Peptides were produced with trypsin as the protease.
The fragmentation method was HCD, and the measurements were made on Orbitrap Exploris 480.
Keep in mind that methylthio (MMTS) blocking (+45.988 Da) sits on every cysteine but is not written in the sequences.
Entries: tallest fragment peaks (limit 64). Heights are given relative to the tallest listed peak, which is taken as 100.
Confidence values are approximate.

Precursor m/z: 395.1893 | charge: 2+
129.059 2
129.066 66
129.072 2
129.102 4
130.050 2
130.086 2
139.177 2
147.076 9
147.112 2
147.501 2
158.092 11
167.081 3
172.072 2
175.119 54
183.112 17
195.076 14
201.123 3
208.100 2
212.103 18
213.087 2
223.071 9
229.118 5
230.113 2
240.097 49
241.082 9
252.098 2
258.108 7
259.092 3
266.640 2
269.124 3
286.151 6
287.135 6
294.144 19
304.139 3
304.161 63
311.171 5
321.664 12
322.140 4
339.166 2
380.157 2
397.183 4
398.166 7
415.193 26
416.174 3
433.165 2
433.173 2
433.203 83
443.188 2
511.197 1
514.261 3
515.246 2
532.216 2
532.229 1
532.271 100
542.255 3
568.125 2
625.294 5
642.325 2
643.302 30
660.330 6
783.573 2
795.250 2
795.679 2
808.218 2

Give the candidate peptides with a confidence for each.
{"EQVASQQ": 0.98}

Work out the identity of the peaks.
129.066 y1-H2O, 130.050 y1-NH3, 147.076 y1, 230.113 a2, 240.097 b2-H2O, 241.082 b2-NH3, 258.108 b2, 269.124 internal-ASQ-H2O, 287.135 internal-ASQ, 339.166 b3-H2O, 415.193 y4-H2O, 416.174 y4-NH3, 433.203 y4, 514.261 y5-H2O, 515.246 b5, 532.271 y5, 625.294 b6-H2O, 642.325 y6-H2O, 643.302 b6, 660.330 y6

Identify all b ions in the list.
b2, b5 and b6.

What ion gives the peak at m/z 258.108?
The peak at m/z 258.108 comes from b2, that is, the first 2 residues (EQ), charge 1+.

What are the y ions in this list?
y1, y4, y5 and y6.

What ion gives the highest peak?
Assignment for m/z 532.271: y5, i.e. the last 5 residues (VASQQ), charge 1+.